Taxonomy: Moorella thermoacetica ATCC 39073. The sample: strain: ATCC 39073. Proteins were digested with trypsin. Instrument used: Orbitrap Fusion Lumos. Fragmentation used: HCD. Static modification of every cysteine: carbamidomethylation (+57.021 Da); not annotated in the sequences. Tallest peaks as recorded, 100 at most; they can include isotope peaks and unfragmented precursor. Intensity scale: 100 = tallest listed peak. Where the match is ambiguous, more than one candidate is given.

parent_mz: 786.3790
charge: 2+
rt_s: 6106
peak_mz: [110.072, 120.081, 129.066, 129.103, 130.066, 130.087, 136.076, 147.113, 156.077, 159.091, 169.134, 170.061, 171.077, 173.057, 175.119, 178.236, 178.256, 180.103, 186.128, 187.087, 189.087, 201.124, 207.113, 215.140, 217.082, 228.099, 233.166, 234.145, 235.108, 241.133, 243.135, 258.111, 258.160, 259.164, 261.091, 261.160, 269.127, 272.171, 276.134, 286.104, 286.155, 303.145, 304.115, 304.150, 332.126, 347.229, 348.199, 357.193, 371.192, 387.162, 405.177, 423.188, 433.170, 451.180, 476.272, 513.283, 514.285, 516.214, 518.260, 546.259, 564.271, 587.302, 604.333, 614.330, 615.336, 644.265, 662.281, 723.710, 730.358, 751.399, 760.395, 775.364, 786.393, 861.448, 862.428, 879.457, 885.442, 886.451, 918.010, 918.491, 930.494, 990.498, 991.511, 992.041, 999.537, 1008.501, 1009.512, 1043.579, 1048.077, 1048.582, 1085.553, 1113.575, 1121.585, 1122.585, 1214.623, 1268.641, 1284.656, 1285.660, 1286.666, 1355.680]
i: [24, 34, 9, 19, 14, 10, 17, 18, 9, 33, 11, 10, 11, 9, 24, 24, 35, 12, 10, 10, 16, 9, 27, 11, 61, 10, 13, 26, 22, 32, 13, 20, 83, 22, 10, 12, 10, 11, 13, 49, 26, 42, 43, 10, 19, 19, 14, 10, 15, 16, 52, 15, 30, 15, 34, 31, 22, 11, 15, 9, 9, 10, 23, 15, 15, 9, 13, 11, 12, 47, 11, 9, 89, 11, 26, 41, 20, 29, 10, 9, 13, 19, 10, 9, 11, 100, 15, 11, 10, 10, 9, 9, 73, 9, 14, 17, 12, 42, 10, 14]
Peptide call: TDSFLEQFQELSK
Certainty: 0.90
PTMs: none; Monoisotopic mass: 1570.7515 Da; Precursor mass error: -5.1 ppm; Explained intensity: 42%; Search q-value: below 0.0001; Protein: Uncharacterized protein (Moth_1940, Q2RH51); Residues: 7-19; Species: Moorella thermoacetica; Observed mass: 1570.743 Da; Residues the ladder does not order: T1-D2
Matched peaks: 120.08 -> immonium F; 129.10 -> y1-H2O; 130.09 -> y1-NH3; 147.11 -> y1; 189.09 -> a2; 217.08 -> b2; 234.15 -> y2; 286.10 -> b3-H2O; 304.12 -> b3; 347.23 -> y3; 371.19 -> LEQ internal; 405.18 -> EQF internal; 423.19 -> a4; 433.17 -> b4-H2O; 451.18 -> b4; 476.27 -> y4; 518.26 -> FLEQ internal; 546.26 -> b5-H2O; 564.27 -> b5; 587.30 -> y5-NH3; 604.33 -> y5; 751.40 -> y6; 861.45 -> y7-H2O; 862.43 -> y7-NH3; 879.46 -> y7; 990.50 -> y8-H2O; 1008.50 -> y8; 1009.51 -> y8 13C; 1121.59 -> y9; 1122.59 -> y9 13C; 1355.68 -> y11